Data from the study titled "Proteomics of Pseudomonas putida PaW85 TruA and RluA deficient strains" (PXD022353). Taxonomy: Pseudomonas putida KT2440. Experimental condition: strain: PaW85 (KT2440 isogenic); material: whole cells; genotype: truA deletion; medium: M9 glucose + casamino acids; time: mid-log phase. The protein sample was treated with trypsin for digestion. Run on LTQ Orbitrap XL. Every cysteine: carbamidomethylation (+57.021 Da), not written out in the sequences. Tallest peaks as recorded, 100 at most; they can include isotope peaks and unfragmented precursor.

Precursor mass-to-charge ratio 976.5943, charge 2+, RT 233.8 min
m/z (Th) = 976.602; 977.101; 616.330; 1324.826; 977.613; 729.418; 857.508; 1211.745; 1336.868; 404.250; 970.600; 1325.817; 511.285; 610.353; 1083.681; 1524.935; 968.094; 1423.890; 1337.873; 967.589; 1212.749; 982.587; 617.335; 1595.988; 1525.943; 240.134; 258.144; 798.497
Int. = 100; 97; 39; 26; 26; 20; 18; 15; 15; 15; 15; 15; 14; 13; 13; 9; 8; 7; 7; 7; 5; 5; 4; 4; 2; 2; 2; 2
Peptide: VGTVATVLQLLKLPDGTVK (confidence 99%)
Theoretical neutral mass: 1951.1718 Da
Error: +1.2 ppm
Share of listed intensity explained: 92%
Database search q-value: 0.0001
From protein: Lon protease (lon-II, Q88KI8)
Residues: 67-85
Taxon: Pseudomonas putida
Measured neutral mass: 1951.174 Da
Annotated peaks: 240.134 b3-H2O, 258.144 b3, 404.250 y4, 511.285 b6-H2O, 610.353 b7-H2O, 616.330 y6, 617.335 y6 iso1, 729.418 y7, 798.497 y15 2+, 857.508 y8, 967.589 precursor-H2O 2+, 968.094 precursor-H2O 2+ iso1, 970.600 y9, 976.602 precursor 2+, 977.101 precursor 2+ iso1, 982.587 b10, 1083.681 y10, 1211.745 y11, 1212.749 y11 iso1, 1324.826 y12, 1336.868 b13, 1337.873 b13 iso1, 1423.890 y13, 1524.935 y14, 1525.943 y14 iso1, 1595.988 y15